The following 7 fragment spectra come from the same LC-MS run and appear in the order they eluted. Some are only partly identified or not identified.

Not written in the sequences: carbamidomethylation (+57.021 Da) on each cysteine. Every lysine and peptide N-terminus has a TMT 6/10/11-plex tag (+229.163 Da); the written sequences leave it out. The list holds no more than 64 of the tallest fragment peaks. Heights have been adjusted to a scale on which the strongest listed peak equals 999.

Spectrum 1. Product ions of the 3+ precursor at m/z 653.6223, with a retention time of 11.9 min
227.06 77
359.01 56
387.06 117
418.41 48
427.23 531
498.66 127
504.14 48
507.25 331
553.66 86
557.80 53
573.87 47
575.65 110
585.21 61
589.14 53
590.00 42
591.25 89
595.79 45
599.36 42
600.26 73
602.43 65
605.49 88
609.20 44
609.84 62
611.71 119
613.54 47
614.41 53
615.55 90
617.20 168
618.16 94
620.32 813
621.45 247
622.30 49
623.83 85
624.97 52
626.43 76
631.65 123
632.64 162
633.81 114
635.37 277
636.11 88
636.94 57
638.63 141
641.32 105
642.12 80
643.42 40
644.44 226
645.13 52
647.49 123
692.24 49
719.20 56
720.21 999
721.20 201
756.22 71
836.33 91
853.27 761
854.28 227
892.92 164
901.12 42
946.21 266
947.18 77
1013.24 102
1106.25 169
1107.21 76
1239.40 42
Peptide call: NCSEPECPGNCHLR
Posterior probability: 99%
Alternatives: none found
Calculated monoisotopic mass: 1957.8396 Da
Bonds covered: 9 of 13
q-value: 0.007
Order not fixed by the main ion series: N1-C2, P5-E6, G9-N10, C11-H12
Peak labels:
585.21: y4
756.22: y6
853.27: y7
427.23: y7^2
1013.24: y8
507.25: y8^2
1239.40: y10
620.32: y10^2
504.14: b2
591.25: b3
720.21: b4
946.21: b6
1106.25: b7
553.66: b7^2
836.33: b12^2
892.92: b13^2
719.20: y12-18^2
647.49: precursor-18^3
721.20: b4 M+1
854.28: y7 M+1
947.18: b6 M+1
1107.21: b7 M+1

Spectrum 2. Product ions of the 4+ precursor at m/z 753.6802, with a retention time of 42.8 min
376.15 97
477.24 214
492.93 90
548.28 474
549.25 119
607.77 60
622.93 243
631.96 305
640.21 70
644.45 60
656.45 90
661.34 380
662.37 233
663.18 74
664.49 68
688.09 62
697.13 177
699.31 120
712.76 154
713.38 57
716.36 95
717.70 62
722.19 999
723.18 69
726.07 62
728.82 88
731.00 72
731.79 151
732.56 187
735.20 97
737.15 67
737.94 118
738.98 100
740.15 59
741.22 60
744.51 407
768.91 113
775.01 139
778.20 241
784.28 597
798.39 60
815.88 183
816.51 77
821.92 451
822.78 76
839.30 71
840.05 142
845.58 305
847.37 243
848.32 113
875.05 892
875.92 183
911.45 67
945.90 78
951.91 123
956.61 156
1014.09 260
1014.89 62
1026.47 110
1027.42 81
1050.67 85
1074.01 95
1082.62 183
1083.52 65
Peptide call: VSGLLVLDYSKDYN[Deamidated]HWLATK at M+1
Posterior probability: 90%
Alternatives: none found
Calculated monoisotopic mass: 3009.6784 Da
Bonds covered: 12 of 19
Order not fixed by the main ion series: V1-L5, Y9-D12
Peak labels:
376.15: y1
477.24: y2
548.28: y3
661.34: y4
847.37: y5
492.93: y6^2
631.96: y8^2
1050.67: y13^2
699.31: b5
798.39: b6
1026.47: b8
875.05: b12^2
956.61: b13^2
1014.09: b14^2
722.19: b15^3
784.28: b16^3
821.92: b17^3
845.58: b18^3
644.45: y4-17
549.25: y3 M+1
848.32: y5 M+1
1027.42: b8 M+1

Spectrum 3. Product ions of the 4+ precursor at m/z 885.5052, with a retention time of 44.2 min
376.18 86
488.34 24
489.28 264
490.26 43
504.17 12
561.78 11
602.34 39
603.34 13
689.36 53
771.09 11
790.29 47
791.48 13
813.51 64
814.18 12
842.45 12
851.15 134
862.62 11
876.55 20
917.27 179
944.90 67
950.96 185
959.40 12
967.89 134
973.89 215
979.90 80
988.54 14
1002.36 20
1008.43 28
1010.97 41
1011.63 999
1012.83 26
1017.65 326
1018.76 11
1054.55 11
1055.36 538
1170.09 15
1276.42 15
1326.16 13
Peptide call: no confident match

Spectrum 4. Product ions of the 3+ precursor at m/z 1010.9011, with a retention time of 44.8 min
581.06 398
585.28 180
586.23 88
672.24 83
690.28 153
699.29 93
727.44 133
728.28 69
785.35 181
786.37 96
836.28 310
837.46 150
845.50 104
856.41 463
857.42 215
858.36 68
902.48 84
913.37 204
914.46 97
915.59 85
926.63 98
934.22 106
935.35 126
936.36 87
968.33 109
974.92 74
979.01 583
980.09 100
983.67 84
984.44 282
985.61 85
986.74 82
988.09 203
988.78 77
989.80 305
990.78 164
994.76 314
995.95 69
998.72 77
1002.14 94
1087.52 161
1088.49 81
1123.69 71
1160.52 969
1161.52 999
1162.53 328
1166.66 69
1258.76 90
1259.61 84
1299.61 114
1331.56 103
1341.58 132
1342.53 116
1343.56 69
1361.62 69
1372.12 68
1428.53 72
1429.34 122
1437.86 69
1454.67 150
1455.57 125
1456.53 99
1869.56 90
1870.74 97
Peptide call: ELISLAGPTDDIQ[Deamidated]STVPQVHALNILR
Posterior probability: 60%
Alternatives: ELISLAGPTDDIQSTVPQ[Deamidated]VHALNILR 5%
Same sequence; the site is what is uncertain.
Peak labels (best match):
699.29: y6
836.28: y7
935.35: y8
1160.52: y10
581.06: y10^2
1259.61: y11
845.50: y15^2
1123.69: y21^2
585.28: b3
672.24: b4
785.35: b5
856.41: b6
913.37: b7
1341.58: b11
1454.67: b12
984.44: b17^2
1166.66: b20^2
1258.76: b22^2
1372.12: b24^2
1428.53: b25^2
1002.14: y18-18^2
586.23: b3 M+1
786.37: b5 M+1
837.46: y7 M+1
857.42: b6 M+1
914.46: b7 M+1
936.36: y8 M+1
1342.53: b11 M+1
1455.57: b12 M+1

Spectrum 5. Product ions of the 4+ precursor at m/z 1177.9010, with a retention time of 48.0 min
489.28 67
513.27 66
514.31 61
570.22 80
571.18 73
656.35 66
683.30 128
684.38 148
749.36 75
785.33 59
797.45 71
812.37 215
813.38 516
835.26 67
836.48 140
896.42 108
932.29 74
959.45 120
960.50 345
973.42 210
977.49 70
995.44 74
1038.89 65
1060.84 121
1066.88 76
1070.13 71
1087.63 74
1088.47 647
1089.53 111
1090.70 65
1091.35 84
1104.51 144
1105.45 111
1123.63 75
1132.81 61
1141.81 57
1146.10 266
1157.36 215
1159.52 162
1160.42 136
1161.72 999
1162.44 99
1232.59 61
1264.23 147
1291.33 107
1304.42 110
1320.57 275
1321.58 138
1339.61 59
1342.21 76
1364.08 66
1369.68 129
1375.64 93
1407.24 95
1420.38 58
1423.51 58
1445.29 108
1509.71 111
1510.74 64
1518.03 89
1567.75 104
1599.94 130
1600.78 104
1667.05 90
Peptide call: GVQGIIVVNTEGIPIKSTM[Oxidation]DNPTTTQYASLMHSFILK at M+1
Posterior probability: 85%
Alternatives: GVQGIIVVNTEGIPIKSTM[Oxidation]DN[Deamidated]PTTTQYASLMHSFILK 5%
A deamidated peptide is hard to tell from a heavier isotope of the unmodified one.
Calculated monoisotopic mass: 4706.5636 Da
Bonds covered: 15 of 36
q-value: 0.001
Order not fixed by the main ion series: G1-I5, N9-E11, G12-I13, P14-D20, N21-P22, T24-Y27, A28-L30, F34-I35, L36-K37
Peak labels (best match):
489.28: y2
749.36: y4
836.48: y5
973.42: y6
1104.51: y7
1375.64: y10
1599.94: y24^2
1066.88: y24^3
1123.63: y26^3
1342.21: y32^3
684.38: b5
797.45: b6
896.42: b7
995.44: b8
1339.61: b11
1509.71: b13
1264.23: b20^2
1369.68: b22^2
1420.38: b23^2
1667.05: b27^2
1291.33: b32^3
1320.57: b33^3
1407.24: b35^3
1087.63: y7-17
977.49: b8-18
656.35: a5
1091.35: y17^2 or b9-18
1304.42: y31^3 or y9
1105.45: y7 M+1
1510.74: b13 M+1

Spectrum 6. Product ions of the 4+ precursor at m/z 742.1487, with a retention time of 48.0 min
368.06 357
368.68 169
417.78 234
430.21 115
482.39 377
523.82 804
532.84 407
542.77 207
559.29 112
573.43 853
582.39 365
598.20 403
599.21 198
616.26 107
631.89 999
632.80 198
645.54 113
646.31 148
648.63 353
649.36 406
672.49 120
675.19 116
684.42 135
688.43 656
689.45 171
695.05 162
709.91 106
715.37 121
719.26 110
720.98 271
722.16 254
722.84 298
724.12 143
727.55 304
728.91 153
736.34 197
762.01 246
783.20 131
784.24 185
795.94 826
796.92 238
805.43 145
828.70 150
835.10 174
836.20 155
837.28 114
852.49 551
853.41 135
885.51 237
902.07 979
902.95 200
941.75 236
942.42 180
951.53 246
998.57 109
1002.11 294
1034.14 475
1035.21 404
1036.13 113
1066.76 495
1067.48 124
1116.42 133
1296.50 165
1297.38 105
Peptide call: TVPAHVETVVLFFPDVW[Oxidation]HCLPTR
Posterior probability: 70%
Alternatives: none found
Peak labels:
646.31: y5
783.20: y6
542.77: y8^2
1296.50: y10
722.84: y11^2
795.94: y12^2
852.49: y13^2
902.07: y14^2
951.53: y15^2
1002.11: y16^2
1066.76: y17^2
1116.42: y18^2
430.21: b2
598.20: b4
417.78: b6^2
532.84: b8^2
582.39: b9^2
631.89: b10^2
688.43: b11^2
762.01: b12^2
941.75: b15^2
1067.48: y8-17
482.39: b7^2 or y11^3
599.21: b4 M+1

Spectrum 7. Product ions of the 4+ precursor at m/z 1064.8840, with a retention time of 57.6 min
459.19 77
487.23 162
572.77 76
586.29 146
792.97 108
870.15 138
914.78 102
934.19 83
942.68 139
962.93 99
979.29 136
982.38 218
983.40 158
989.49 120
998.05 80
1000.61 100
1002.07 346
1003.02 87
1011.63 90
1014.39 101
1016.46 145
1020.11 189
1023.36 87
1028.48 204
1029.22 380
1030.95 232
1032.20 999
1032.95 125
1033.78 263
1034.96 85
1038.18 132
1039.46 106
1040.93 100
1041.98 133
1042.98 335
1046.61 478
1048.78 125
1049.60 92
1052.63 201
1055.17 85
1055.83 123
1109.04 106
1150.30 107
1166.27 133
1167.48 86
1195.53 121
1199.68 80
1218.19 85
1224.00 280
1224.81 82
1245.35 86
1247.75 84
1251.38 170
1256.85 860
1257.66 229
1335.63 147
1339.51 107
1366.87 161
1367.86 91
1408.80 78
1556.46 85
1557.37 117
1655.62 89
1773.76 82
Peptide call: SGIPPSFITLQIKDFLNGPADVNLDISKPLK at M+2
Posterior probability: 70%
Alternatives: SGIPPSFITLQ[Deamidated]IKDFLNGPADVNLDISKPLK at M+1 15%
A deamidated peptide is hard to tell from a heavier isotope of the unmodified one.
Peak labels (best match):
586.29: y3
572.77: y6^2
792.97: y10^2
1020.11: y15^2
1150.30: y17^2
1256.85: y28^3
487.23: b3
1028.48: b8
1109.04: b16^2
1335.63: b21^2
1556.46: b25^2
459.19: a3
1042.98: y22^3 or b15-18^2

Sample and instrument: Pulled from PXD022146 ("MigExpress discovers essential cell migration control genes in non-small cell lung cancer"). Organism: Homo sapiens. Sample conditions: material: cultured cells (cell lysate); medium: RPMI with 10% FBS. Protease for the digest: trypsin. These are CID spectra acquired on Orbitrap Fusion Lumos. The fragment scans are low resolution (about ±0.5 m/z).